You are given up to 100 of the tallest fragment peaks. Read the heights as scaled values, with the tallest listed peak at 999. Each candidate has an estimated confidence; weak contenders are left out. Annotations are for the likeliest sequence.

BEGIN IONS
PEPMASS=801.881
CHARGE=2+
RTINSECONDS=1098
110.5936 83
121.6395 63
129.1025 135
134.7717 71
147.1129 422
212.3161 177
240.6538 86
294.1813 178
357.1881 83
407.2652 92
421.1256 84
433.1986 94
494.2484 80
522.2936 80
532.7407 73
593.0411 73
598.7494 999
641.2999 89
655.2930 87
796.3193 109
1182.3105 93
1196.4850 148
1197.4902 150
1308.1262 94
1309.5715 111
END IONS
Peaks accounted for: 147.11 = y1 +K; 294.18 = y2 +F; 407.27 = y3 +L; 522.29 = y4 +D; 357.19 = b3 +RAE; 494.25 = b4 +H; 433.20 = b7++ +QQD; 1196.49 = b10 +SED; 598.75 = b10++; 1309.57 = b11 +L; 655.29 = b11++; 129.10 = y1-H2O; 1197.49 = b10 13C
Candidate: RAEHQQDSEDLFK, 99%
Modified residues: none
Explained intensity: 71%
Cleavages seen: 7 of 12
Source protein: SUN domain-containing protein 2 (SUN2, Q9UH99)
Organism: Homo sapiens
Neutral mass: 1601.747 Da
Peptide ends: one end was not made by the enzyme
Order not shown by the fragments: R1-E3, Q5-D7, S8-E9

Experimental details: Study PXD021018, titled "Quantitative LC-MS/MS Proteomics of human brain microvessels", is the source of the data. Sample source (organism): Homo sapiens. The sample: material: brain microvessels; extract: tryptic peptides (FASP). Proteins were digested with trypsin. Measured on Q Exactive HF (HCD).